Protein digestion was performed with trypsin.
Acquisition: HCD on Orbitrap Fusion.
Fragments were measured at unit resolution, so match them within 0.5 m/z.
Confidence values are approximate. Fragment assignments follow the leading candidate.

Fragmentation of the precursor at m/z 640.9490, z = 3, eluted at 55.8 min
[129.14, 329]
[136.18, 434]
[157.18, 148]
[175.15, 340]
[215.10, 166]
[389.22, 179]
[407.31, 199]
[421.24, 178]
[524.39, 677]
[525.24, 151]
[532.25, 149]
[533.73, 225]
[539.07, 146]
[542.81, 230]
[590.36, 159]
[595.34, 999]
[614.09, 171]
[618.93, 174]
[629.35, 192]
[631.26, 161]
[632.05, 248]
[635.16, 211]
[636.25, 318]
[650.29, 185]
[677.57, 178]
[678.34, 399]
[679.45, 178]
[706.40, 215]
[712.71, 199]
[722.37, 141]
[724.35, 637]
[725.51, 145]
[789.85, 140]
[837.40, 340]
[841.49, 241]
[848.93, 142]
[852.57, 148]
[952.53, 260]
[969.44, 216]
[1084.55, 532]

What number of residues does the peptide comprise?
It contains 16 residues.

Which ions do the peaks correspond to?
[(175.15, "y1 +R"), (524.39, "y4 +GYE"), (595.34, "y5 +A"), (724.35, "y6 +E"), (837.40, "y7 +L"), (952.53, "y8 +D"), (678.34, "b6"), (841.49, "b7 +Y"), (421.24, "b7²⁺"), (969.44, "b8 +Q"), (1084.55, "b9 +D"), (542.81, "b9²⁺"), (157.18, "y1-H2O"), (706.40, "y6-H2O"), (533.73, "b9-H2O²⁺"), (590.36, "b10-H2O²⁺"), (650.29, "a6"), (635.16, "precursor-H2O³⁺"), (136.18, "Y immonium"), (525.24, "y4+i"), (679.45, "b6+i"), (725.51, "y6+i")]

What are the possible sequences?
DRDFGSYQDLEAGYER (0.99)